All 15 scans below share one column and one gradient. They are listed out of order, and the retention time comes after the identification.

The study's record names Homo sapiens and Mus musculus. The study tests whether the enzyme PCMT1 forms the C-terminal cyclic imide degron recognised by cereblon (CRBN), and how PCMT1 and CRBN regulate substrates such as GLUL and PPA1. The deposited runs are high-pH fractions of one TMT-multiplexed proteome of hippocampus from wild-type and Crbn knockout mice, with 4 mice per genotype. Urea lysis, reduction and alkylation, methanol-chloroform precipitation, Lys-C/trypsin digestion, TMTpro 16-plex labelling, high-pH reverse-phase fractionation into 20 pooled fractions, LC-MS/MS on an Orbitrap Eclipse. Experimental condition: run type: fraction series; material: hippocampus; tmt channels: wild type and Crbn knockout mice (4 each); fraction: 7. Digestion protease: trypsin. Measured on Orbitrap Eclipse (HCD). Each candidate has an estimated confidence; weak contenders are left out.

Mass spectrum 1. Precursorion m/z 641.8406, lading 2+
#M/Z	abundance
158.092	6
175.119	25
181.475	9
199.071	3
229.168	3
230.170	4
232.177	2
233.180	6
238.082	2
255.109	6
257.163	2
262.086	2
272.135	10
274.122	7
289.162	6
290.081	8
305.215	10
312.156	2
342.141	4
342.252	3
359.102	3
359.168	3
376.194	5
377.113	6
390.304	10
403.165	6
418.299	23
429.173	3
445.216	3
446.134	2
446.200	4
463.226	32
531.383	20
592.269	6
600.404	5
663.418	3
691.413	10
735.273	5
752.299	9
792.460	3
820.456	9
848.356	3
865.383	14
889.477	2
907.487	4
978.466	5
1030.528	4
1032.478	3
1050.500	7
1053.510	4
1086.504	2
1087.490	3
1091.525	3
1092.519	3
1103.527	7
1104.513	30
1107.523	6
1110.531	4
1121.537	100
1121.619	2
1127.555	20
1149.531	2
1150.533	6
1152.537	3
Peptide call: [TMTpro]-LLC[Carbamidomethyl]ESSNR 0.99
Ion assignments: y(1)-NH3 (158.092), y(1) (175.119), internal C[Carbamidomethyl]E-CO (262.086), y(2)-NH3 (272.135), internal LC[Carbamidomethyl] (274.122), y(2) (289.162), internal C[Carbamidomethyl]E (290.081), cleaved tag (305.215), internal C[Carbamidomethyl]ES-H2O (359.102), y(3)-NH3 (359.168), y(3) (376.194), internal C[Carbamidomethyl]ES (377.113), a(1) (390.304), internal LC[Carbamidomethyl]E (403.165), b(1) (418.299), y(4)-H2O (445.216), y(4)-NH3 (446.200), y(4) (463.226), b(2) (531.383), y(5) (592.269), a(3) (663.418), b(3) (691.413), y(6)-NH3 (735.273), y(6) (752.299), a(4) (792.460), b(4) (820.456), y(7)-NH3 (848.356), y(7) (865.383), b(5)-H2O (889.477), b(5) (907.487)
Eluted at 66.4 min

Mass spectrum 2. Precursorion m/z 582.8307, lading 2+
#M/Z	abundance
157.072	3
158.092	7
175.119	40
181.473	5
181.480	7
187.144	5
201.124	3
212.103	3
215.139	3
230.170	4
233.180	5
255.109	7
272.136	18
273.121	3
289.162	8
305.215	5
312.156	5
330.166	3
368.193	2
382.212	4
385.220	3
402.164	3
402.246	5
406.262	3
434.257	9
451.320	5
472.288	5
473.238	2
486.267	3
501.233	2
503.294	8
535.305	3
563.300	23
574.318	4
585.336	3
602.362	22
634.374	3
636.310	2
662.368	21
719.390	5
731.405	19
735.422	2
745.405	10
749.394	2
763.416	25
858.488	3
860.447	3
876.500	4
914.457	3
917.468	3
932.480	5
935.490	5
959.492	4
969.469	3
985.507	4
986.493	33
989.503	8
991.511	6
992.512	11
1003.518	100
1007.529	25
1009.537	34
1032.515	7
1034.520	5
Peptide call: [TMTpro]-EEVTINR 0.99
Ion assignments: y(1)-NH3 (158.092), y(1) (175.119), internal TI-CO (187.144), internal VT (201.124), internal TI (215.139), y(2)-NH3 (272.136), y(2) (289.162), cleaved tag (305.215), internal EVT-H2O (312.156), internal EVT (330.166), y(3)-NH3 (385.220), y(3) (402.246), a(1) (406.262), b(1) (434.257), y(4)-NH3 (486.267), y(4) (503.294), a(2) (535.305), b(2) (563.300), precursor-NH3^2 (574.318), y(5)-NH3 (585.336), y(5) (602.362), a(3) (634.374), b(3) (662.368), y(6) (731.405), a(4) (735.422), b(4)-H2O (745.405), b(4) (763.416), b(5)-H2O (858.488), b(5) (876.500)
Eluted at 59.5 min

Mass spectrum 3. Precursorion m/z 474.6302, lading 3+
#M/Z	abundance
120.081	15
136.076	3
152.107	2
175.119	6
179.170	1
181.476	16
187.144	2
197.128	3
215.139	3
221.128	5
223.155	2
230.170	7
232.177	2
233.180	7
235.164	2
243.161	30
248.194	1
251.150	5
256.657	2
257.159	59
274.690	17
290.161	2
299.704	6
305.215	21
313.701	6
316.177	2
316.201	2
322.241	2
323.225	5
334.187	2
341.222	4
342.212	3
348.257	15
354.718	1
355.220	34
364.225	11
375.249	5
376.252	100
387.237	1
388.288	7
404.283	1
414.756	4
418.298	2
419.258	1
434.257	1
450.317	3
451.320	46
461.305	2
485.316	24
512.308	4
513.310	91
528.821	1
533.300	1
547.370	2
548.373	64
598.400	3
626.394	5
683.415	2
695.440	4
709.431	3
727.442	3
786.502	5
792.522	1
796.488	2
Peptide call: [TMTpro]-AHLTFPK[TMTpro] 0.99
Ion assignments: imm F (120.081), internal LT-CO (187.144), internal LT-H2O (197.128), internal LT (215.139), internal HL-CO (223.155), internal HL (251.150), b(2)^2 (257.159), y(2)^2 (274.690), cleaved tag (305.215), b(3)^2 (313.701), a(1) (348.257), b(4)-H2O^2 (355.220), b(4)^2 (364.225), b(1) (376.252), y(1) (451.320), a(2) (485.316), b(2) (513.310), y(2) (548.373), a(3) (598.400), b(3) (626.394), y(3) (695.440), b(4)-H2O (709.431), b(4) (727.442), y(4) (796.488)
Eluted at 96.0 min

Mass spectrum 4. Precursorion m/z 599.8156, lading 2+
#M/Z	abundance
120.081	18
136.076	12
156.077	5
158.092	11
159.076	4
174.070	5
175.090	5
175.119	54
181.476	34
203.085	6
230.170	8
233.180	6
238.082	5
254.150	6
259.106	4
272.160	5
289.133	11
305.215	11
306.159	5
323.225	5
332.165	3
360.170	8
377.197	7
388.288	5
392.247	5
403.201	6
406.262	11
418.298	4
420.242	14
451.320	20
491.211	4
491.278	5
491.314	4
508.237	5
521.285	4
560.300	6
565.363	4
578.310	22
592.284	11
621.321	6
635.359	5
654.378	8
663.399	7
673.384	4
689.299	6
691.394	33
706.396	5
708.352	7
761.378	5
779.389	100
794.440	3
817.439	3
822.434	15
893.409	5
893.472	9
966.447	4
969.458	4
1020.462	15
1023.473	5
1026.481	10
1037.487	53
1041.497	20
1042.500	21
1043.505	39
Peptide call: [TMTpro]-DASLMAMR 0.99
Ion assignments: y(1)-NH3 (158.092), internal AS (159.076), internal MA-CO (175.090), y(1) (175.119), internal MA (203.085), internal ASL-H2O (254.150), internal ASL (272.160), y(2)-NH3 (289.133), cleaved tag (305.215), y(2) (306.159), internal SLM (332.165), y(3)-NH3 (360.170), y(3) (377.197), a(1) (392.247), internal ASLM (403.201), b(1) (420.242), y(4)-NH3 (491.211), b(2) (491.278), y(4) (508.237), b(3)-H2O (560.300), b(3) (578.310), y(5) (621.321), a(4) (663.399), b(4)-H2O (673.384), b(4) (691.394), y(6) (708.352), y(7)-H2O (761.378), y(7) (779.389), a(5) (794.440), b(5) (822.434), b(6) (893.472)
Eluted at 83.7 min

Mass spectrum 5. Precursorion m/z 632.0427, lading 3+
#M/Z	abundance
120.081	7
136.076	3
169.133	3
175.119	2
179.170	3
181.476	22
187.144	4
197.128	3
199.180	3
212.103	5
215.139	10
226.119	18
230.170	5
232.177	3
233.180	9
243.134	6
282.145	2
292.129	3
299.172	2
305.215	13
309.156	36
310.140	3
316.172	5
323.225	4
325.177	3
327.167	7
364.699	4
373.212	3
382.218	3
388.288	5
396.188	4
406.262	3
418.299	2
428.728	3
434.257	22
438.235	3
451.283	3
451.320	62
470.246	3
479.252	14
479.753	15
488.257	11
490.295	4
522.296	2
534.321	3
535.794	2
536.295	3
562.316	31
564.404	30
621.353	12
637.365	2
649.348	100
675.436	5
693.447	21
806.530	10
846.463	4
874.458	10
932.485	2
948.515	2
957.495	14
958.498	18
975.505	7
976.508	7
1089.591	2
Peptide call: [TMTpro]-EQSPQTLLELK[TMTpro] 0.99
Ion assignments: internal TL-CO (187.144), internal TL-H2O (197.128), internal TL (215.139), internal PQ (226.119), internal LE (243.134), cleaved tag (305.215), internal PQT-H2O (309.156), internal PQT (327.167), a(1) (406.262), b(1) (434.257), y(1) (451.320), a(2) (534.321), b(2) (562.316), y(2) (564.404), a(3) (621.353), b(3) (649.348), y(3)-H2O (675.436), y(3) (693.447), y(4) (806.530), a(5) (846.463), b(5) (874.458), b(6)-H2O (957.495), b(6) (975.505), b(6) 13C (976.508)
Eluted at 119.7 min

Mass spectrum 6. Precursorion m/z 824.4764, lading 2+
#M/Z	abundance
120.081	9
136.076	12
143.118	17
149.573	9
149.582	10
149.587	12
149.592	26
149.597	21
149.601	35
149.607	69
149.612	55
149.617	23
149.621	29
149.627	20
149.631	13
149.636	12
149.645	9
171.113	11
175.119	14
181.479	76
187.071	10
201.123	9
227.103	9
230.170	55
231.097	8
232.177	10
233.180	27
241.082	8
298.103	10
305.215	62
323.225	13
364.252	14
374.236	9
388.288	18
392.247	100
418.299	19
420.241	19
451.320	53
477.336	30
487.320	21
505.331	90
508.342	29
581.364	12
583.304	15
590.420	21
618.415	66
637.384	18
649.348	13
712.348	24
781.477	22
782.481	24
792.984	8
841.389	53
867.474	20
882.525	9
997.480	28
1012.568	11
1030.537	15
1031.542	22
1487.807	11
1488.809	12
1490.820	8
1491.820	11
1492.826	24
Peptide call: [TMTpro]-SLIYTEEGK[TMTpro] 0.99
Ion assignments: imm Y (136.076), cleaved tag (305.215), a(1) (364.252), b(1) (392.247), y(1) (451.320), a(2) (477.336), b(2)-H2O (487.320), b(2) (505.331), y(2) (508.342), a(3) (590.420), b(3) (618.415), y(3) (637.384), b(4) (781.477), y(5) (867.474), b(5) (882.525), y(6) (1030.537)
Eluted at 94.4 min

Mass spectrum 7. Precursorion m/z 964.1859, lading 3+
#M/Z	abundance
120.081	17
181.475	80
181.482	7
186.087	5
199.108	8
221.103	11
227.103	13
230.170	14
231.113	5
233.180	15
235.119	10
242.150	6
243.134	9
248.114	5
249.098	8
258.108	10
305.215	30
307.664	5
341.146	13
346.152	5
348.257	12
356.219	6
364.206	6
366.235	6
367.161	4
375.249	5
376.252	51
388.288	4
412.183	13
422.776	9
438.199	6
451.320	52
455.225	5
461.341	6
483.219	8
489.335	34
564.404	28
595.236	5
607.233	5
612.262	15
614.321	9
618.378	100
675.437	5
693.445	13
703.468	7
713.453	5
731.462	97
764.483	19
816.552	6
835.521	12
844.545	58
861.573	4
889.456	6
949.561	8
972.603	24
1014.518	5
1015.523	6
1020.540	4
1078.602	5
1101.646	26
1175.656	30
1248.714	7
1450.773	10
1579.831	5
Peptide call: [TMTpro]-AIELLQEFSDQHPENAAEIK[TMTpro] 0.99
Ion assignments: imm F (120.081), internal NA (186.087), internal PE-CO (199.108), internal PE (227.103), internal HP (235.119), internal LQ (242.150), internal IE (243.134), internal QE (258.108), cleaved tag (305.215), internal PEN (341.146), a(1) (348.257), internal IEL (356.219), b(1) (376.252), internal PENA (412.183), y(1) (451.320), a(2) (461.341), internal PENAA (483.219), b(2) (489.335), y(2) (564.404), internal PENAAE (612.262), b(3) (618.378), y(3)-H2O (675.437), y(3) (693.445), a(4) (703.468), b(4)-H2O (713.453), b(4) (731.462), y(4) (764.483), a(5) (816.552), y(5) (835.521), b(5) (844.545), y(6) (949.561), b(6) (972.603), y(7) (1078.602), b(7) (1101.646), y(8) (1175.656), b(8) (1248.714), b(10) (1450.773)
Eluted at 158.6 min

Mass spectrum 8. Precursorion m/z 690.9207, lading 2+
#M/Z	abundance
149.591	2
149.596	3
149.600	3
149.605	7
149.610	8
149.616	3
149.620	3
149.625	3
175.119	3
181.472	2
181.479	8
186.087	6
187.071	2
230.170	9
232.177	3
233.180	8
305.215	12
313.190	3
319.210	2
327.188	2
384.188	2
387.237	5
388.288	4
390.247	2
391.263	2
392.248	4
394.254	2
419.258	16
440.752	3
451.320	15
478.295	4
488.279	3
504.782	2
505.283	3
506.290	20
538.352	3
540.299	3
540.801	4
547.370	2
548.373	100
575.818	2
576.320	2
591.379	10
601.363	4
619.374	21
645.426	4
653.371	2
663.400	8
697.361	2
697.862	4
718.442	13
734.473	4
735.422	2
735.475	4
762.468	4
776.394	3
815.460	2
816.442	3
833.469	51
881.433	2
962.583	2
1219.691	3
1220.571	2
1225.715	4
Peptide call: [TMTpro]-NSIVDPK[TMTpro] 0.99
Ion assignments: cleaved tag (305.215), a(1) (391.263), b(1) (419.258), y(1) (451.320), a(2) (478.295), b(2)-H2O (488.279), b(2) (506.290), y(2) (548.373), a(3) (591.379), b(3)-H2O (601.363), b(3) (619.374), y(3) (663.400), b(4) (718.442), y(4) (762.468), b(5)-H2O (815.460), b(5)-NH3 (816.442), b(5) (833.469), y(6) (962.583)
Eluted at 78.4 min

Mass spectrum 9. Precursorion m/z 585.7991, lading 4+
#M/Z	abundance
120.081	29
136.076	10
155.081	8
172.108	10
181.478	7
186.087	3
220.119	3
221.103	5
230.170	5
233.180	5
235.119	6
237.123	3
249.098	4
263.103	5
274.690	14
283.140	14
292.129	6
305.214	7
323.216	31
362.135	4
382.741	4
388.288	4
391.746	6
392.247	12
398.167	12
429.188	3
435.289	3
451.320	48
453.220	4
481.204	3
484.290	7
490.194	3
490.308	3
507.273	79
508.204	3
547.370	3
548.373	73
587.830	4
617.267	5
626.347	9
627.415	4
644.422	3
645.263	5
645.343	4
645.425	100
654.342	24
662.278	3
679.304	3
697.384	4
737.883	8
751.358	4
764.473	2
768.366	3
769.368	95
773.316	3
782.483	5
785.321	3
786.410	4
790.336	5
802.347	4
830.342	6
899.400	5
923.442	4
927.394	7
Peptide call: [TMTpro]-SDFDPGQDTYQHPPK[TMTpro] 0.99
Ion assignments: imm F (120.081), imm Y (136.076), internal PG (155.081), internal GQ (186.087), internal HP (235.119), internal DF (263.103), y(2)^2 (274.690), internal PGQ (283.140), internal YQ (292.129), cleaved tag (305.214), y(3)^2 (323.216), y(4)^2 (391.746), b(1) (392.247), internal DPGQ (398.167), internal YQH (429.188), y(1) (451.320), b(2) (507.273), internal QDTY (508.204), y(2) (548.373), y(7)^2 (587.830), a(3) (626.347), y(3)-H2O (627.415), y(8)^2 (645.343), y(3) (645.425), b(3) (654.342), internal PGQDTY (662.278), y(10)^2 (737.883), b(4)-H2O (751.358), y(4)-H2O (764.473), b(4) (769.368), y(4) (782.483), y(11)^2 (786.410), b(6) (923.442)
Eluted at 86.9 min

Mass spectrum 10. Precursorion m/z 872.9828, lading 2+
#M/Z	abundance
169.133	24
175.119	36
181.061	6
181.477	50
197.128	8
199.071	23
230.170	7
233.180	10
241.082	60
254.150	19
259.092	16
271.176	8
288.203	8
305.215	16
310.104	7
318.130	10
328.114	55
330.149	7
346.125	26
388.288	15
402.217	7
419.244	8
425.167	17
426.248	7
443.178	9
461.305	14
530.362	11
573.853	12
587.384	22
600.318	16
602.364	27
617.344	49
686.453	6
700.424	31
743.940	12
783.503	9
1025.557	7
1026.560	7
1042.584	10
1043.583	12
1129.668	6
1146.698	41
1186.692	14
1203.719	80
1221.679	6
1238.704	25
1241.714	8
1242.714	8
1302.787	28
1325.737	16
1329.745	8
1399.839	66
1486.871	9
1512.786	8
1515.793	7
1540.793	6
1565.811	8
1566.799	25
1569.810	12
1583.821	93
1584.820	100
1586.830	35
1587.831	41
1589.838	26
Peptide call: [Acetyl]-SESPVGPK[TMTpro]PTMLR 0.99
Ion assignments: internal PV-CO (169.133), y(1) (175.119), internal PV (197.128), b(2)-H2O (241.082), internal PVG (254.150), b(2) (259.092), y(2)-NH3 (271.176), y(2) (288.203), cleaved tag (305.215), a(3) (318.130), b(3)-H2O (328.114), internal PTM (330.149), b(3) (346.125), y(3)-NH3 (402.217), y(3) (419.244), b(4)-H2O (425.167), b(4) (443.178), internal PK[TMTpro] (530.362), y(7)^2 (573.853), internal GPK[TMTpro] (587.384), y(5)-NH3 (600.318), y(8)^2 (602.364), y(5) (617.344), internal VGPK[TMTpro] (686.453), y(10)^2 (700.424), y(11)^2 (743.940), internal PVGPK[TMTpro] (783.503), y(7)-NH3 (1129.668), y(7) (1146.698), y(8)-NH3 (1186.692), y(8) (1203.719), y(9) (1302.787), y(10) (1399.839), y(11) (1486.871)
Eluted at 92.3 min

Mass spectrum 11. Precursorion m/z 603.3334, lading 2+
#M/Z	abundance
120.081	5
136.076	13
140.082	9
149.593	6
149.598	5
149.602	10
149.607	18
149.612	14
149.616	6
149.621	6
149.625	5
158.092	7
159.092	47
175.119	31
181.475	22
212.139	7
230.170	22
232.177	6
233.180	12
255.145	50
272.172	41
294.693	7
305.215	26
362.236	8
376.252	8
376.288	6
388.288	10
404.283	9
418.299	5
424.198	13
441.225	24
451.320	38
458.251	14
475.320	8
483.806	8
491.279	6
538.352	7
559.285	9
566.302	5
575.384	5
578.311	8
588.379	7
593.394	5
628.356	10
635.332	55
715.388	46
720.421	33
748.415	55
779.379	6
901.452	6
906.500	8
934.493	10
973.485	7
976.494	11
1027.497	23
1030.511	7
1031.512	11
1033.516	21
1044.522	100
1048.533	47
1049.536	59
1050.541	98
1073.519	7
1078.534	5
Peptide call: [TMTpro]-GESGIWPR 0.99
Ion assignments: y(1)-NH3 (158.092), imm W (159.092), y(1) (175.119), y(2)-NH3 (255.145), y(2) (272.172), cleaved tag (305.215), b(1) (362.236), y(3)-NH3 (441.225), y(3) (458.251), b(2) (491.279), b(3) (578.311), y(5) (628.356), b(4) (635.332), y(6) (715.388), a(5) (720.421), b(5) (748.415), a(6) (906.500), b(6) (934.493)
Eluted at 80.4 min

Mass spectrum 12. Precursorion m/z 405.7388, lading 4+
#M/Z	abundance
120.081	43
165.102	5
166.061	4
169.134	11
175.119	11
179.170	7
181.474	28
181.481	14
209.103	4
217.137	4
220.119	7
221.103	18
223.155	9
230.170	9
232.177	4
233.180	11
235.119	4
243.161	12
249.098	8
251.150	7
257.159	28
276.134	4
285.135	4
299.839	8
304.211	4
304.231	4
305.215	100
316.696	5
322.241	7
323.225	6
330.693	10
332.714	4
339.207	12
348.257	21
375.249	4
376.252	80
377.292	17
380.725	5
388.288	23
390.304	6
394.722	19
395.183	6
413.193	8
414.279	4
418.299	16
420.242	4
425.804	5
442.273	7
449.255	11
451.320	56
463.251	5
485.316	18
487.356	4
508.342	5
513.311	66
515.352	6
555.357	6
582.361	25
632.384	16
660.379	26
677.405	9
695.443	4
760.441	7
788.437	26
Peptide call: [TMTpro]-AHFQHLMK[TMTpro] 0.99
Ion assignments: imm F (120.081), internal HL-CO (223.155), internal HL (251.150), b(2)^2 (257.159), internal FQ (276.134), internal HF (285.135), cleaved tag (305.215), b(3)^2 (330.693), a(1) (348.257), b(1) (376.252), b(4)^2 (394.722), internal HFQ (413.193), y(1) (451.320), b(5)^2 (463.251), a(2) (485.316), b(2) (513.311), y(2) (582.361), a(3) (632.384), b(3) (660.379), y(3) (695.443), a(4) (760.441), b(4) (788.437)
Eluted at 86.2 min

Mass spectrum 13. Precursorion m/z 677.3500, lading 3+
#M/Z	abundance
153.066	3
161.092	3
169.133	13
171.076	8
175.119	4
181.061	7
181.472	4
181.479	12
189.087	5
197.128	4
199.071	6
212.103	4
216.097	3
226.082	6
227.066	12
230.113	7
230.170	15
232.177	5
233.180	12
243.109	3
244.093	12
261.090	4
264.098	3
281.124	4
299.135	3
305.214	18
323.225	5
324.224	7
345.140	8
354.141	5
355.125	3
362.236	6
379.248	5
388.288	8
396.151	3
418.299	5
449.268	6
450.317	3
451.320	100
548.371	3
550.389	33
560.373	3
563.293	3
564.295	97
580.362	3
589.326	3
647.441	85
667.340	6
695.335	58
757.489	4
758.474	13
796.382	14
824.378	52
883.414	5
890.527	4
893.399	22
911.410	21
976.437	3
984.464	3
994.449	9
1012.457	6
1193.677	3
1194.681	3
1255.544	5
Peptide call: [TMTpro]-GSDMESTQDQPVK[TMTpro] 0.99
Ion assignments: internal ST-CO (161.092), internal PV-CO (169.133), internal ST-H2O (171.076), internal ST (189.087), internal PV (197.128), internal TQ-H2O (212.103), internal QD-CO (216.097), internal TQ (230.113), internal QD (244.093), internal ME (261.090), cleaved tag (305.214), y(3)^2 (324.224), internal TQD (345.140), b(1) (362.236), b(2) (449.268), y(1) (451.320), y(2) (550.389), b(3) (564.295), y(3) (647.441), a(4) (667.340), b(4) (695.335), y(4)-H2O (757.489), y(4)-NH3 (758.474), a(5) (796.382), b(5) (824.378), a(6) (883.414), y(5) (890.527), b(6)-H2O (893.399), b(6) (911.410), a(7) (984.464), b(7)-H2O (994.449), b(7) (1012.457), b(9) (1255.544)
Eluted at 69.8 min

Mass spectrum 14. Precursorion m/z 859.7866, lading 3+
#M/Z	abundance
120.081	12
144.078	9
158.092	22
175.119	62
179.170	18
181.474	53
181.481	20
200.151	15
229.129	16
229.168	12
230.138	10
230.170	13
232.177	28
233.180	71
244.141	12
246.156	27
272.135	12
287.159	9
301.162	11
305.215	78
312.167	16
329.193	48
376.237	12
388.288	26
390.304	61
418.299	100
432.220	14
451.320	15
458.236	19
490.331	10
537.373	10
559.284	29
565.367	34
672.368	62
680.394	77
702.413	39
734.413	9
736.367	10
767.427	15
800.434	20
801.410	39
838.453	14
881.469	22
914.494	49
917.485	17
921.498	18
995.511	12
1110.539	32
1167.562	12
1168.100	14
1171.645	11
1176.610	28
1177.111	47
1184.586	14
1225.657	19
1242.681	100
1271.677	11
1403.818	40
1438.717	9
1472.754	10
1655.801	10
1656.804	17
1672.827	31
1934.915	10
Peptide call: [TMTpro]-LFDSNNDGK[TMTpro]LELTEM[Oxidation]AR 0.99
Ion assignments: imm F (120.081), y(1)-NH3 (158.092), y(1) (175.119), y(2)-NH3 (229.129), y(2) (246.156), cleaved tag (305.215), y(3)-CH4SO (329.193), a(1) (390.304), b(1) (418.299), y(4)-CH4SO (458.236), a(2) (537.373), y(5)-CH4SO (559.284), b(2) (565.367), y(6)-CH4SO (672.368), b(3) (680.394), y(10)-CH4SO^2 (702.413), y(10)^2 (734.413), y(6) (736.367), b(4) (767.427), b(9)^2 (800.434), y(7)-CH4SO (801.410), precursor-CH4SO^3 (838.453), b(5) (881.469), y(8)-CH4SO (914.494), b(11)^2 (921.498), b(6) (995.511), b(7) (1110.539), b(8) (1167.562), y(10)-CH4SO (1403.818)
Eluted at 116.8 min

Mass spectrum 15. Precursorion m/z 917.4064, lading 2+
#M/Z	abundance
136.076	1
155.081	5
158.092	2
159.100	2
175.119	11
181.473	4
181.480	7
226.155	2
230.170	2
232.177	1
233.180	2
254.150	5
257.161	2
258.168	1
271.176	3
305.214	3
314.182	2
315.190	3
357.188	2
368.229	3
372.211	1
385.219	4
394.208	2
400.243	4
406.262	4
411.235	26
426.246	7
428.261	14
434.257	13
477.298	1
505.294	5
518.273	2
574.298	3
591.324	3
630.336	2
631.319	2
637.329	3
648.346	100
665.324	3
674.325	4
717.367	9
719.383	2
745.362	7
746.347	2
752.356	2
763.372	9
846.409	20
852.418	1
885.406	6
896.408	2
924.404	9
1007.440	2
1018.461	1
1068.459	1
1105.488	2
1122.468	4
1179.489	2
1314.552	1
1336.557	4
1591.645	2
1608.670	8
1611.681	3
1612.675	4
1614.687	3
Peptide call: [TMTpro]-EAC[Carbamidomethyl]SGDM[Oxidation]DGYPGVR 0.99
Ion assignments: imm Y (136.076), internal PG (155.081), y(1)-NH3 (158.092), y(1) (175.119), internal PGV (254.150), y(2)-NH3 (257.161), cleaved tag (305.214), y(3)-NH3 (314.182), a(1) (406.262), y(4)-NH3 (411.235), y(4) (428.261), b(1) (434.257), a(2) (477.298), b(2) (505.294), y(5)-NH3 (574.298), y(5) (591.324), y(6)-NH3 (631.319), a(3) (637.329), y(6) (648.346), b(3) (665.324), y(7)-H2O (745.362), y(7)-NH3 (746.347), b(4) (752.356), y(7) (763.372), y(8)-CH4SO (846.409), precursor-CH4SO^2 (885.406), a(6) (896.408), b(6) (924.404), b(7)-CH4SO (1007.440), y(10)-CH4SO (1018.461), y(11)-CH4SO (1105.488), b(8)-CH4SO (1122.468), b(9)-CH4SO (1179.489), y(13)-CH4SO (1336.557)
Eluted at 60.7 min